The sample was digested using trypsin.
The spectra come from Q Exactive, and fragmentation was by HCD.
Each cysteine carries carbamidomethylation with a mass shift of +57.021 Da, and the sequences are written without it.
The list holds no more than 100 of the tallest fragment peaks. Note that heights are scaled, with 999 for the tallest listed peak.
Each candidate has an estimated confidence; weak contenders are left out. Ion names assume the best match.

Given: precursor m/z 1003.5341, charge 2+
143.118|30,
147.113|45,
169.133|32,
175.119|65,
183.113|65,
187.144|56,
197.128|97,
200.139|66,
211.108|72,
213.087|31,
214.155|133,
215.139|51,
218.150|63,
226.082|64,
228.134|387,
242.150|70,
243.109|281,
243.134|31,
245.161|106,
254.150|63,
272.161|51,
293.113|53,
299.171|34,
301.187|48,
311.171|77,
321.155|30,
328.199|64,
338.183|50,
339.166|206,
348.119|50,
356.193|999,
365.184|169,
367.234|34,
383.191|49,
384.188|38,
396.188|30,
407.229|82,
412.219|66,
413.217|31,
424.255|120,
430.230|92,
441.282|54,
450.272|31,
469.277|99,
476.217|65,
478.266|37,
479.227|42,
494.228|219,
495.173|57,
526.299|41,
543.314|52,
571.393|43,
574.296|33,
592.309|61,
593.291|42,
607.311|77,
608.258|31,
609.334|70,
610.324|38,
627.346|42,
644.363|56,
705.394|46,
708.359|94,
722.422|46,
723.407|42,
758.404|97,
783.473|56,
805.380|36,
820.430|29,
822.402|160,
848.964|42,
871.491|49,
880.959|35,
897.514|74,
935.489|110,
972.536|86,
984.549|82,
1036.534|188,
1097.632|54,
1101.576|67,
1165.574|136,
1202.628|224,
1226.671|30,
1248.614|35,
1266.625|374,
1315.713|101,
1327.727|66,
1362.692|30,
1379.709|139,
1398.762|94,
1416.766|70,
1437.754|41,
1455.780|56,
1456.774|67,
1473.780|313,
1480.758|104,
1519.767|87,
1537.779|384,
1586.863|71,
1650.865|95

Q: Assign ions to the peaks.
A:
* 147.113 = y1
* 218.150 = y2
* 365.184 = y3
* 494.228 = y4
* 607.311 = y5
* 708.359 = y6
* 822.402 = y7
* 935.489 = y8
* 1036.534 = y9
* 1165.574 = y10
* 1266.625 = y11
* 1379.709 = y12
* 1480.758 = y13
* 1537.779 = y14
* 1650.865 = y15
* 228.134 = b2
* 356.193 = b3
* 469.277 = b4
* 526.299 = b5
* 627.346 = b6
* 301.187 = y3-CH4SO
* 430.230 = y4-CH4SO
* 476.217 = y4-H2O
* 543.314 = y5-CH4SO
* 644.363 = y6-CH4SO
* 758.404 = y7-CH4SO
* 805.380 = y7-NH3
* 871.491 = y8-CH4SO
* 972.536 = y9-CH4SO
* 1101.576 = y10-CH4SO
* 1202.628 = y11-CH4SO
* 1248.614 = y11-H2O
* 1315.713 = y12-CH4SO
* 1362.692 = y12-NH3
* 1416.766 = y13-CH4SO
* 1473.780 = y14-CH4SO
* 1519.767 = y14-H2O
* 1586.863 = y15-CH4SO
* 880.959 = y16-H2O²⁺
* 211.108 = b2-NH3
* 338.183 = b3-H2O
* 339.166 = b3-NH3
* 609.334 = b6-H2O
* 610.324 = b6-NH3
* 722.422 = b7-H2O
* 723.407 = b7-NH3
* 200.139 = a2
* 328.199 = a3
* 441.282 = a4
* 187.144 = int TL-CO
* 197.128 = int TL-H2O
* 214.155 = int QI-CO
* 215.139 = int TL
* 242.150 = int QI
* 243.109 = int NQ
* 243.134 = int IE
* 254.150 = int IGT-H2O
* 272.161 = int IGT
* 299.171 = int QIG
* 413.217 = int NQIG

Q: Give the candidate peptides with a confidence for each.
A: LNQIGTLTETLNTIEM(ox)AK (confident, 99%)

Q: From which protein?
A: Enolase (eno, A0A1H3A0H0, Tepidimicrobium xylanilyticum), residues 340 to 357.

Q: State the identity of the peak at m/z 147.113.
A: The signal at m/z 147.113 corresponds to y1, namely the last residue (K), charge 1+.

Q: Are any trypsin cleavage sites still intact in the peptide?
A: None were missed.